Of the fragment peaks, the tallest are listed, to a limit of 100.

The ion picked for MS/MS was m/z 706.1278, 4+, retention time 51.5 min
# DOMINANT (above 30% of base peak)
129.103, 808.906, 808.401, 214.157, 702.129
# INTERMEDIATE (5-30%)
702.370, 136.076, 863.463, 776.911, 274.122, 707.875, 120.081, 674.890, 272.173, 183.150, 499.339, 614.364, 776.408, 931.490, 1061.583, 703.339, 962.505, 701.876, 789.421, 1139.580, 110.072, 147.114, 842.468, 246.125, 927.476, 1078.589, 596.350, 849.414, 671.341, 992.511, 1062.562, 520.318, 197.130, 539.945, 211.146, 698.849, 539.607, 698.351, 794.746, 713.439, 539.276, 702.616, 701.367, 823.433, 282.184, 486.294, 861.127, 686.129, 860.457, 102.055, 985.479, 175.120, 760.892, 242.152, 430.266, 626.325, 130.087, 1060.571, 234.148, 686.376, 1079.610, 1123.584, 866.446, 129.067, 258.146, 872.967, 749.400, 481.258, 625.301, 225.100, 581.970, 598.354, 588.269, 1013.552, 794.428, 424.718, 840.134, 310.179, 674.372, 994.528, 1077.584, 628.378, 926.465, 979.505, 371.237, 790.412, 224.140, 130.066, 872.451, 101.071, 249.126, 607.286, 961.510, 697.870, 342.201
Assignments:
175.120 y1 +R
272.173 y2 +P
371.237 y3 +V
499.339 y4 +K
614.364 y5 +D
713.439 y6 +V
842.468 y7 +E
703.339 y12^2
808.401 y14^2 +PL
539.276 y14^3
872.451 y15^2 +K
581.970 y15^3
242.152 b2 +QI
866.446 b8
979.505 b9 +L
1078.589 b10 +V
596.350 y5-H2O
671.341 y12-CH4SO^2
776.408 y14-CH4SO^2
224.140 b2-H2O
849.414 b8-NH3
424.718 b8-H2O^2
961.510 b9-H2O
962.505 b9-NH3
481.258 b9-H2O^2
1060.571 b10-H2O
1061.583 b10-NH3
101.071 a1
214.157 a2
701.876 prec-NH3^4
282.184 PLA internal
102.055 imm E
110.072 imm H
539.607 y14^3 isotope
539.945 y14^3 2nd isotope
702.129 prec-NH3^4 isotope
776.911 y14-CH4SO^2 isotope
808.906 y14^2 isotope
First choice: QILSHATDLVKPLAEESM[Oxidation]EVDKVPR - 99%
PTMs: oxidation on M18; Precursor mass error: +4.6 ppm; Share of listed intensity explained: 42%; Bond coverage: 13 of 24; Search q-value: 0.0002; From protein: Mitochondrial import inner membrane translocase subunit TIM54 (TIM54, P47045); Taxon: Saccharomyces cerevisiae; Order not shown by the fragments: Q1-I2, L3-D8, P12-L13, A14-M18
Probably co-isolated: SWFEGGQTPIYK [z=2] - y1 147.114, b2 274.122, y2 310.179, y4 520.318, y8 863.463, y9 992.511, y10 1139.580

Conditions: Sampled organism(s): Saccharomyces cerevisiae. Digestion enzyme: trypsin. Precursors were fragmented using HCD.